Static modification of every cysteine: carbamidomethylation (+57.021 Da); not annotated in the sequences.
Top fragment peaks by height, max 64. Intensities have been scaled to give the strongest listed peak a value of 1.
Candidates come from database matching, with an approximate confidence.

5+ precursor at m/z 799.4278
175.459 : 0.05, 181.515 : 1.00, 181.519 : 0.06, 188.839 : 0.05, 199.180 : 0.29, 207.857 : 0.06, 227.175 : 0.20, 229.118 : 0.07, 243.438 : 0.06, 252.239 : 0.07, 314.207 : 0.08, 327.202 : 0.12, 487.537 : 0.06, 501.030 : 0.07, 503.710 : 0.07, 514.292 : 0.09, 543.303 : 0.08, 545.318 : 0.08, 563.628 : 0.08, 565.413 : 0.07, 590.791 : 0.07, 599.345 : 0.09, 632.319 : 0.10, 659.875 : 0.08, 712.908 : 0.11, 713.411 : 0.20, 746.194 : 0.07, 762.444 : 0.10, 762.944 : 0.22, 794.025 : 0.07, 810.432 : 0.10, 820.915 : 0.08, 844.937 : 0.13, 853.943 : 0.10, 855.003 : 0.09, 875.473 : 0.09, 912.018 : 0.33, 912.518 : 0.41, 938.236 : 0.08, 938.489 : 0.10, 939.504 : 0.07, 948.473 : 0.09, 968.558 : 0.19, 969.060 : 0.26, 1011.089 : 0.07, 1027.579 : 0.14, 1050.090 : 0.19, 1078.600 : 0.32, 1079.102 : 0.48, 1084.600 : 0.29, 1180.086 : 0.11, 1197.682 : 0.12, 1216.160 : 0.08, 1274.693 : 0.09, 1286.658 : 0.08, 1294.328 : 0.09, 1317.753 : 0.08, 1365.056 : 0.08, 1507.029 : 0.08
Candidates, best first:
1. ILSPELHSLVLDMNGSMGYLDALVNLIGPEGEKVLGAK [very likely, 90%]
PTMs: none
Calculated mass: 3992.1003 Da
Error: +0.6 ppm
Bond coverage: 14 of 37
Neutral mass: 3992.103 Da
Order not shown by the fragments: P4-V10, L11-G15, D21-L23, N25-L26, P29-K38
Peak labels: 199.180 a2+ | 227.175 b2+ | 229.118 internal LD | 314.207 b3+ | 327.202 internal LVN | 514.292 y10++ | 545.318 b10++ | 599.345 y12++ | 712.908 y14++ | 762.444 y15++ | 810.432 b15++ | 844.937 b16-H2O++ | 853.943 b16++ | 912.018 y18++ | 912.518 y9-H2O+ | 968.558 y19++ | 969.060 y19++ 13C | 1027.579 y10+ | 1050.090 y20++ | 1078.600 y21++ | 1079.102 y21++ 13C | 1084.600 y11+ | 1197.682 y12+

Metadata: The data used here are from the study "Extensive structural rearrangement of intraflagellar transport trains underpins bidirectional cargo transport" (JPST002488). Sample species: Chlamydomonas reinhardtii. Conditions of this sample: strain: CC-4422 (dhc1b-3, mt+); genotype: dhc1b-3 temperature-sensitive dynein-2 heavy chain mutant; material: cilia; treatment: 34 °C for 10 hours, in situ DSSO cross-linking; medium: Tris-acetate-phosphate (TAP); extract: DSSO cross-linked peptides, size exclusion chromatography fraction; fraction: SEC B2. Protein cleavage by trypsin. For these measurements the instrument was Orbitrap Eclipse.